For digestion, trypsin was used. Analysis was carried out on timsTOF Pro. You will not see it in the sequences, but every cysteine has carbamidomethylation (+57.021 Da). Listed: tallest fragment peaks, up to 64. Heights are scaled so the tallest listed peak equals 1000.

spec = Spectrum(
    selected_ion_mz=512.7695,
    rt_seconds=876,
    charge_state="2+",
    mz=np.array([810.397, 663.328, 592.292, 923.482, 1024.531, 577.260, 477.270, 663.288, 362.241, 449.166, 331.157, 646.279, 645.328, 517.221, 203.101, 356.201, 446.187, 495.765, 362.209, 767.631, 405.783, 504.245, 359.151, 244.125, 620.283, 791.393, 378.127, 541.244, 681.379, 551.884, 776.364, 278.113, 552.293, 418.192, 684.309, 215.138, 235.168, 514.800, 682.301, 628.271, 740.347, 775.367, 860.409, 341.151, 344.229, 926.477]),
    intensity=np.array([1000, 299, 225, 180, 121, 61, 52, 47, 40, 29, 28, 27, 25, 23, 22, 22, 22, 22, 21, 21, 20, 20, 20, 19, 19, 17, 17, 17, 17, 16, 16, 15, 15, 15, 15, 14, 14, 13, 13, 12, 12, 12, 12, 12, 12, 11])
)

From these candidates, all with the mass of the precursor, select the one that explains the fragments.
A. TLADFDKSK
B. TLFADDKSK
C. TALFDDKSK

Select B (TLFADDKSK).

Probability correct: 99%
Fragment assignments:
362.241  y3 +KSK
477.270  y4 +D
592.292  y5 +D
663.328  y6 +A
810.397  y7 +F
923.482  y8 +L
215.138  b2 +TL
362.209  b3 +F
663.288  b6 +ADD
791.393  b7 +K
344.229  y3-H2O
645.328  y6-H2O
860.409  b8-H2O
1024.531  prec
446.187  DDKS internal
449.166  FADD internal